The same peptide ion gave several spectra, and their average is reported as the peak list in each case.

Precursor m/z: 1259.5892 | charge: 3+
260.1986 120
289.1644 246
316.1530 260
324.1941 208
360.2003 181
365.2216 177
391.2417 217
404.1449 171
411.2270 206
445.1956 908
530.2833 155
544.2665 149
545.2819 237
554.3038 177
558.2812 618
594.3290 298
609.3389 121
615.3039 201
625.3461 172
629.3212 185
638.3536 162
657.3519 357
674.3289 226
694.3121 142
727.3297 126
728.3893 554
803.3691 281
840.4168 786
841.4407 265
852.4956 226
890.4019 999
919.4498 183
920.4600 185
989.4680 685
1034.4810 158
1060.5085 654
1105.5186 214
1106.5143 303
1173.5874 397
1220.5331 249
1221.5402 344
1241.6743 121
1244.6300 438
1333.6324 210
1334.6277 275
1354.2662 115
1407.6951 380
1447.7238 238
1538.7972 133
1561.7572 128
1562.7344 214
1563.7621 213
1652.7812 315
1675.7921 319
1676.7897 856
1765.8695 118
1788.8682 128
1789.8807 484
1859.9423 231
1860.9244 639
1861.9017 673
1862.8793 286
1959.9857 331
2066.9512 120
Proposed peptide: Q[Gln->pyro-Glu]LVSSDNISNDPMNVIDWINMYALAVSEENAAGGR
Match confidence: 0.99
Formula: C161H250N44O57S2 | Intensity explained: 40% | Cleavages seen: 17 of 34 | Protein's organism: Escherichia coli
Interpreted peaks: 289.1644 = y3 | 316.1530 = internal VSE | 324.1941 = b3 | 360.2003 = y4 | 404.1449 = internal SSDN | 411.2270 = b4 | 445.1956 = internal VSEE | 545.2819 = y6 | 674.3289 = y7 | 727.3297 = b7 | 803.3691 = y8 | 840.4168 = b8 | 890.4019 = y9 | 989.4680 = y10 | 1060.5085 = y11 | 1173.5874 = y12 | 1244.6300 = y13 | 1407.6951 = y14 | 1652.7812 = y16 | 1765.8695 = y17

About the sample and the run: Source species: Escherichia coli. Fragmented by HCD.